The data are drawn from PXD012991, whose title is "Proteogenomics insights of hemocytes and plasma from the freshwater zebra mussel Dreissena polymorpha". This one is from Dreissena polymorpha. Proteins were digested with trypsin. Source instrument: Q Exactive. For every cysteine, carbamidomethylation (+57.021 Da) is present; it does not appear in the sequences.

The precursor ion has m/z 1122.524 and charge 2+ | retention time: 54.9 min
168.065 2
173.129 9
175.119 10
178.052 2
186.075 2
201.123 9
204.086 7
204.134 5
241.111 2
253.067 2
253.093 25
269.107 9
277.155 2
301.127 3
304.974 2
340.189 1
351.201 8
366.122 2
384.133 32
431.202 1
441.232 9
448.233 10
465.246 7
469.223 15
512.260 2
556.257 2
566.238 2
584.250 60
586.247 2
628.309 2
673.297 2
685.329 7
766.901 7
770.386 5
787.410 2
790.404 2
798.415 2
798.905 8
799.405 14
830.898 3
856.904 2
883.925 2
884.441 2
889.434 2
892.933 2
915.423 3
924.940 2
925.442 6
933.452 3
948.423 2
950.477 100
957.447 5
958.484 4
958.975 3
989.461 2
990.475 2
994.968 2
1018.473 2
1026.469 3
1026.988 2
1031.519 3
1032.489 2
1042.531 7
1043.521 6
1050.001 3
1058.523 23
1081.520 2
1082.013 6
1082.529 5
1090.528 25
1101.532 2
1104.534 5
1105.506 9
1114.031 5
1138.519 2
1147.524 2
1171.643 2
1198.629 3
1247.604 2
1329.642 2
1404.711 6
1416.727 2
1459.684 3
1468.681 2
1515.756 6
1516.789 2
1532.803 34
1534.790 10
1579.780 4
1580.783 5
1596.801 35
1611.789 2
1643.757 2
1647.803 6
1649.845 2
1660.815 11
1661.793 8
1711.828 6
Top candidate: SIMHDPM(+15.99)AM(+15.99)RPFLGYNFGK (99%)
Share of listed intensity explained: 38%
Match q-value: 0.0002
Source protein: phosphoenolpyruvate carboxykinase (GTP) (DPMN_174514, A0A9D4E6I1)
Species: Dreissena polymorpha
Annotation: 173.13 [a2], 201.12 [b2], 204.13 [y2], 351.20 [y3], 384.13 [int. MHD], 465.25 [y4], 469.22 [b4], 556.26 [a5], 566.24 [b5-H2O], 584.25 [b5], 628.31 [y5], 685.33 [y6], 798.42 [y7], 798.91 [y14-CH4SO(2+)], 799.41 [y14-CH4SO(2+) 13C], 830.90 [y14(2+)], 948.42 [y16-NH3(2+)], 1042.53 [y9], 1090.53 [parent-CH4SO(2+)], 1138.52 [b10-CH4SO], 1198.63 [y10], 1596.80 [y14-CH4SO], 1643.76 [y14-NH3], 1711.83 [y15-CH4SO]